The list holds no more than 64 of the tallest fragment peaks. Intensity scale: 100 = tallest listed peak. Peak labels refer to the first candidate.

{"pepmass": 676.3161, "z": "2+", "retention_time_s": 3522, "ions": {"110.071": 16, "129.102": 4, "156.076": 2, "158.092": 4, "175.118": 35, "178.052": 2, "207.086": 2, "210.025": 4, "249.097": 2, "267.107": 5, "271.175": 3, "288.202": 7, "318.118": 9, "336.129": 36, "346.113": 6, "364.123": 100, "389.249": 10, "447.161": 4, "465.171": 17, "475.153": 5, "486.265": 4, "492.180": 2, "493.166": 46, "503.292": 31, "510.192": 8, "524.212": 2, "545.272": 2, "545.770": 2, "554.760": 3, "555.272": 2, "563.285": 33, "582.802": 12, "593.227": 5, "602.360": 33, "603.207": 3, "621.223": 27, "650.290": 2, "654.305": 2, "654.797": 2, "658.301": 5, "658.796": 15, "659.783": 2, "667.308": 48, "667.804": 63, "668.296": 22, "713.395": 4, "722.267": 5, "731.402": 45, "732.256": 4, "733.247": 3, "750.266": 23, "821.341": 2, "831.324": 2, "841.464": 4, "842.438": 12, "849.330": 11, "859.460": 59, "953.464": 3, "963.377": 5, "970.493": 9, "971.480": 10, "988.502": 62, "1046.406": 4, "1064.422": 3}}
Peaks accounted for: y1 +R at 175.118, y2 +L at 288.202, y3 +T at 389.249, y4 +N at 503.292, y5 +V at 602.360, y6 +E at 731.402, b4 at 492.180, b5 +E at 621.223, b6 +E at 750.266, b7 +V at 849.330, b8 +N at 963.377, b9 +T at 1064.422, y1-NH3 at 158.092, y2-NH3 at 271.175, y4-NH3 at 486.265, y6-H2O at 713.395, y7-H2O at 842.438, y8-H2O at 971.480, b3-NH3 at 346.113, b4-NH3 at 475.153, b5-H2O at 603.207, b6-H2O at 732.256, b7-H2O at 831.324, b9-H2O at 1046.406, a5 at 593.227, a6 at 722.267, a7 at 821.341, precursor-H2O 2+ at 667.308, precursor-NH3 2+ at 667.804, int. HE-H2O at 249.097, int. HE at 267.107, int. NHEE at 510.192, imm H at 110.071
Proposed peptide: (pyro)-QNHEEEVNTLR
Certainty: secure
Chemical formula: C55H86N18O22; Monoisotopic mass: 1350.6164 Da; Error: +0.9 ppm; Intensity explained: 49%; Backbone bonds with an ion: 7 of 10; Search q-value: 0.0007; Species: Mus musculus; Observed mass: 1350.618 Da; Order not fixed by the main ion series: Q1-E4

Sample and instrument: The study's record names Homo sapiens and Mus musculus. The proteins had been digested by trypsin. Instrument | Q Exactive.